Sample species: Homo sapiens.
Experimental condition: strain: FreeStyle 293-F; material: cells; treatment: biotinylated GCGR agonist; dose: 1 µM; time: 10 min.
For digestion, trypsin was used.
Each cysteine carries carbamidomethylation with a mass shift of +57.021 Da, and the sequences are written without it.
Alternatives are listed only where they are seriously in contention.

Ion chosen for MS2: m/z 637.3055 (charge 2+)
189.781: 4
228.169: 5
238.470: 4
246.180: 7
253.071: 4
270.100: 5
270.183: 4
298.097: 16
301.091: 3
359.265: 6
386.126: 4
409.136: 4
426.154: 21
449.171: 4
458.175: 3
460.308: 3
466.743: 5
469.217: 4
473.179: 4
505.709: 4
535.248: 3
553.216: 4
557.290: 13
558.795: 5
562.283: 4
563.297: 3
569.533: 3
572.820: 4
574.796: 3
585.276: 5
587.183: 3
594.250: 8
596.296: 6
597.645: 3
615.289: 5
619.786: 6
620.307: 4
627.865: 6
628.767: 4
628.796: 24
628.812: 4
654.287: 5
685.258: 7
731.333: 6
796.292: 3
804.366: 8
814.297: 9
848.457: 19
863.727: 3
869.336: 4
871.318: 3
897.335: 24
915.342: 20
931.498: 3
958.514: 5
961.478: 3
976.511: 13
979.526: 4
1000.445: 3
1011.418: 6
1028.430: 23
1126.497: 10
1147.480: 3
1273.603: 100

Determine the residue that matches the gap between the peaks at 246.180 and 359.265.
For a gap of 113.085, the match is leucine or isoleucine (L/I), with residue mass 113.084.

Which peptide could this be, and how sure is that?
CHQCVETIVK (confidence 0.99)

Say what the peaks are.
246.18: y2; 359.27: y3; 460.31: y4; 848.46: y7; 976.51: y8; 557.29: y9++; 298.10: b2; 426.15: b3; 685.26: b5; 814.30: b6; 915.34: b7; 458.18: b7++; 1028.43: b8; 228.17: y2-H2O; 958.51: y8-H2O; 796.29: b6-H2O; 897.34: b7-H2O; 449.17: b7-H2O++; 505.71: b8-H2O++; 270.10: a2; 628.80: parent-NH3++; 1273.60: parent

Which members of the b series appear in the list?
b2, b3, b5, b6, b7 and b8.

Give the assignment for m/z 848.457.
Ion y7 is the peak at m/z 848.457: the last 7 residues (CVETIVK), charge 1+.

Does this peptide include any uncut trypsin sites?
No, none.